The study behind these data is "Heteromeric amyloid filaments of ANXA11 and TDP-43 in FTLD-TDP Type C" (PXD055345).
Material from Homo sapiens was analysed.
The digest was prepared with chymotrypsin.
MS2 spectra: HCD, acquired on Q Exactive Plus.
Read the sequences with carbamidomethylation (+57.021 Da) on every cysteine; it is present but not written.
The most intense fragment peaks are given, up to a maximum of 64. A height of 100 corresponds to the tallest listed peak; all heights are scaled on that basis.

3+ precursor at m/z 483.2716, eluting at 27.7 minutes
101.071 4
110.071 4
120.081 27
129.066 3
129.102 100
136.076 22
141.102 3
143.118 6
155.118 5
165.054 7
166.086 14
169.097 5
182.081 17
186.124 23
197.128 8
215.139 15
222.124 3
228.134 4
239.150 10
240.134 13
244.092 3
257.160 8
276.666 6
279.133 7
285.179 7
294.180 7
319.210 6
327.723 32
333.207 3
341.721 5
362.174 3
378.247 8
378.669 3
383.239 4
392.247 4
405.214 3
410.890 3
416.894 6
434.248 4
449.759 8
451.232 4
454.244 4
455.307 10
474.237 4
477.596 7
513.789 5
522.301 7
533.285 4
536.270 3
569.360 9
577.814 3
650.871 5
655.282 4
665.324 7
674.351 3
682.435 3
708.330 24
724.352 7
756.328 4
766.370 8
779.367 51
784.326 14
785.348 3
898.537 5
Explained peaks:
101.07,immonium Q
120.08,immonium F
143.12,a2
166.09,y1
276.67,b5-NH3^2
285.18,b5^2
294.18,y2
333.21,b6-NH3^2
341.72,b6^2
383.24,b7-H2O^2
392.25,b7^2
405.21,y3-NH3
449.76,b8^2
455.31,b4
477.60,parent-NH3^3
513.79,b9^2
577.81,b10^2
665.32,y5
682.44,b6
766.37,y6
Rank 1: GLRKNITDQQKF
Match probability: 99%
Modified residues: none | Elemental formula: C63H106N20O19 | Theoretical neutral mass: 1446.7943 Da | Explained intensity: 23% | Bond coverage: 8 of 11 | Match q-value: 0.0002 | Source protein: Protein piccolo (PCLO, Q9Y6V0) | Protein's organism: Homo sapiens | Measured neutral mass: 1446.793 Da | Order taken from the database: G1-K4